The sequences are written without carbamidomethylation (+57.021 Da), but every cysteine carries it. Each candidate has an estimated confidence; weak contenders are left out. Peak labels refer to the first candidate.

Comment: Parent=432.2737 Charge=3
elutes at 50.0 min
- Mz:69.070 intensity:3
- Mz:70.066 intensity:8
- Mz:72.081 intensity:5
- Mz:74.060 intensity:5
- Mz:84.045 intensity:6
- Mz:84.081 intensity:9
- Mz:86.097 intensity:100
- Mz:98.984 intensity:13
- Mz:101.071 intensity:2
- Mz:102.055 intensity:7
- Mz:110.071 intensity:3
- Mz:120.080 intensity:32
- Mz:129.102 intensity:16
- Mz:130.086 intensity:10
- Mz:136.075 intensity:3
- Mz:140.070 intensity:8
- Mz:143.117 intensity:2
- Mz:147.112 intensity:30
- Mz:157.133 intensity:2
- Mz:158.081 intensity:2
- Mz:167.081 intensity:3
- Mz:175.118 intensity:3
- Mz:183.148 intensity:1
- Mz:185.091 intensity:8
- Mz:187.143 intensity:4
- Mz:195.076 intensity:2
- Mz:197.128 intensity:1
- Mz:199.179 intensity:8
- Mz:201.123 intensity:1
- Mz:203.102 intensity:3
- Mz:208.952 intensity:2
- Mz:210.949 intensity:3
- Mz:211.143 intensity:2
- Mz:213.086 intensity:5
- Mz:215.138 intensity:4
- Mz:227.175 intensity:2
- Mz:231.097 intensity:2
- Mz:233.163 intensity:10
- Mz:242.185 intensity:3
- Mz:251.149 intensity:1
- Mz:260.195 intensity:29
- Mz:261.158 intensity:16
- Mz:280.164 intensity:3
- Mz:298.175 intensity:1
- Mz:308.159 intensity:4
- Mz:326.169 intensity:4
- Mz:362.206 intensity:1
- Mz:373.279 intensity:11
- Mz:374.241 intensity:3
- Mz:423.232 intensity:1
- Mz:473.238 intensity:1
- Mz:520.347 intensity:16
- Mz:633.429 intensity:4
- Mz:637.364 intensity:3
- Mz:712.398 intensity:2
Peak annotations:
70.066,imm. P
74.060,y1++
84.045,imm. E-H2O
84.081,imm. K-NH3
86.097,imm. L/I
102.055,imm. E
129.102,y1-H2O+
130.086,y1-NH3+
147.112,y1+
157.133,a2+
183.148,int. LP-CO
187.143,y3++
199.179,int. LI-CO
211.143,int. LP
227.175,int. LI
242.185,y2-H2O+
260.195,y2+
373.279,y3+
712.398,b6+
Rank 1: AIRIEELPLIK [0.90]
Modifications: none
Error: -2.1 ppm
Cleavages seen: 4 of 10
Protein match: eIF3a PCI domain-containing protein (PTTT1_LOCUS14259, A0A8J9S3E1)
Protein's organism: Phaeodactylum tricornutum

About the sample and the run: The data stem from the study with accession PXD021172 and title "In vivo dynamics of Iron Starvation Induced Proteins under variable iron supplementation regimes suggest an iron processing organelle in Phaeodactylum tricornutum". The sample under study is from Phaeodactylum tricornutum. Experimental condition: material: cells. The peptides come from proteins digested with trypsin. MS/MS acquired on Q Exactive Plus.